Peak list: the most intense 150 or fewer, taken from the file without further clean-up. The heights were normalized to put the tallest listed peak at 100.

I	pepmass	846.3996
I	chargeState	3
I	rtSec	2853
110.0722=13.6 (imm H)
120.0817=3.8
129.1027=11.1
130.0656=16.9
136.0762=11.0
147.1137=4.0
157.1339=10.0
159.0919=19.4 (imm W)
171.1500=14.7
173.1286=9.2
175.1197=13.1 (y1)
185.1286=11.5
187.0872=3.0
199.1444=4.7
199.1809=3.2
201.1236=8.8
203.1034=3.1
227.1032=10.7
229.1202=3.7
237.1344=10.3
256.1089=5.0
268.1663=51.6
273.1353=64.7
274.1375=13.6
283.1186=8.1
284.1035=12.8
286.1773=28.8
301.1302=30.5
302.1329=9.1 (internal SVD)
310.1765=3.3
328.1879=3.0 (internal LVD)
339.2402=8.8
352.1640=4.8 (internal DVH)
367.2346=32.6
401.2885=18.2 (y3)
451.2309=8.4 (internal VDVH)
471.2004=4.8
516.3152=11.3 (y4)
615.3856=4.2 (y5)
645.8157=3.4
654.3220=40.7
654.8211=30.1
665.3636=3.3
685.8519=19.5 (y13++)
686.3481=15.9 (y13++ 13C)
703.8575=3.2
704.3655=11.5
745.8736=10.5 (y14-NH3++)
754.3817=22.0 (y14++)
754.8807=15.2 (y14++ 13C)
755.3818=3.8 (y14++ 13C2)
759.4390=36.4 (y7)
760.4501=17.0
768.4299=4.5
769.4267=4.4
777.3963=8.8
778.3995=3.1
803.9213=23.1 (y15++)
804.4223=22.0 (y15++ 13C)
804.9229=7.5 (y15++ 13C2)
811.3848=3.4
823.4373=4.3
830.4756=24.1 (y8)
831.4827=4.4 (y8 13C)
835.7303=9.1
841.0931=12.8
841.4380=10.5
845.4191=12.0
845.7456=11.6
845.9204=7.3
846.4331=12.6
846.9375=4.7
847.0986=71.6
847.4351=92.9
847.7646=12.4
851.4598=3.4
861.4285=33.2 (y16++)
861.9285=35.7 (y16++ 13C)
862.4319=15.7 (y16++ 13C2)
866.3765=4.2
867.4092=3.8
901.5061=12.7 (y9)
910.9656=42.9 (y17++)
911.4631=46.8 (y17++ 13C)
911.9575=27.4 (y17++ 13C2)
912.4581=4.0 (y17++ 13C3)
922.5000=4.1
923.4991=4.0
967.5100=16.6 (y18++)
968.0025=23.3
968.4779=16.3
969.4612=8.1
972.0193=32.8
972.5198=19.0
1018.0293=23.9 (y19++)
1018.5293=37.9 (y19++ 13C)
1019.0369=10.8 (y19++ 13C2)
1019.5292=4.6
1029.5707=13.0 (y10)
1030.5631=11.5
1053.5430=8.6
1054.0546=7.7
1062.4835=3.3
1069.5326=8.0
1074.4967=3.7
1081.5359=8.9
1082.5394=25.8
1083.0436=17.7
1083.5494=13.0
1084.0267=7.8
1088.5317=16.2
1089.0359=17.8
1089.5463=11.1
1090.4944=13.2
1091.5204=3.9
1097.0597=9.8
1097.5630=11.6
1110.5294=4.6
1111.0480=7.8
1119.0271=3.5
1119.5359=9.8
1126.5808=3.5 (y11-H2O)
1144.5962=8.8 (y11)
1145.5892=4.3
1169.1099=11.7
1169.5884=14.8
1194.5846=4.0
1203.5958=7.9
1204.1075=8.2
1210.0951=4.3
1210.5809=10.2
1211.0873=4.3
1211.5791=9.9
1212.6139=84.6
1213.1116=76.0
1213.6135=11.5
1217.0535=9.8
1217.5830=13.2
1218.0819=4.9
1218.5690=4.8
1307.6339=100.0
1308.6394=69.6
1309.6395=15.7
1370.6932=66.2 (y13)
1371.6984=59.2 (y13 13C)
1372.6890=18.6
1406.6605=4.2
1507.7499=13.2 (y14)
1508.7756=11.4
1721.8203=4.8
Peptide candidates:
1. (ac)-NWC(cam)TLVDVHPEDQAAGSVDILR	90%
PTMs: acetylation on the N-terminus and carbamidomethylation on C3; Formula: C109H169N31O37S; Precursor error: -9.7 ppm; Bonds covered: 16 of 21

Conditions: The sample material stems from Homo sapiens. The sample was digested using trypsin. Acquired with HCD fragmentation.